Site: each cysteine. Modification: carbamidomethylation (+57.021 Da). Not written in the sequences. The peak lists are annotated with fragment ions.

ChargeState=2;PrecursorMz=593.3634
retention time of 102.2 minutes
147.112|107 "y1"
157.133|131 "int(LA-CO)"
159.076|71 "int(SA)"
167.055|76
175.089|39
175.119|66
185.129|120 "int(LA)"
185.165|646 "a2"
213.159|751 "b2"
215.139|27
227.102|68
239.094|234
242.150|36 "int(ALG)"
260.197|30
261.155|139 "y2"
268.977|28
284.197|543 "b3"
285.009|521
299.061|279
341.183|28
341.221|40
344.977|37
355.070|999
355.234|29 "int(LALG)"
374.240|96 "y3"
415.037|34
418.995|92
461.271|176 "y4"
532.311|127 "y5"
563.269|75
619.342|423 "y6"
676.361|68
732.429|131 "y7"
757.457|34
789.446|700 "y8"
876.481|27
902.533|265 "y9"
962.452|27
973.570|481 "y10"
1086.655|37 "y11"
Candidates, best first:
#1 VLALGISASLNK, 99%
PTMs: none | Elemental formula: C53H96N14O16 | Theoretical neutral mass: 1184.7129 Da | Error: -0.5 ppm | Intensity explained: 64% | Bonds covered: 11 of 11 | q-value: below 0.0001 | Protein's organism: Bdellovibrio bacteriovorus | Measured neutral mass: 1184.712 Da

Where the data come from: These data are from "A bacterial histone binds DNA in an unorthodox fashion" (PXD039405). Conditions of this sample: organism: Bdellovibrio bacteriovorus; material: cells; extract: whole cell extract; method: Q Exactive, HCD, 120 min gradient. Proteins were subjected to digestion with trypsin. Spectra were acquired by HCD fragmentation.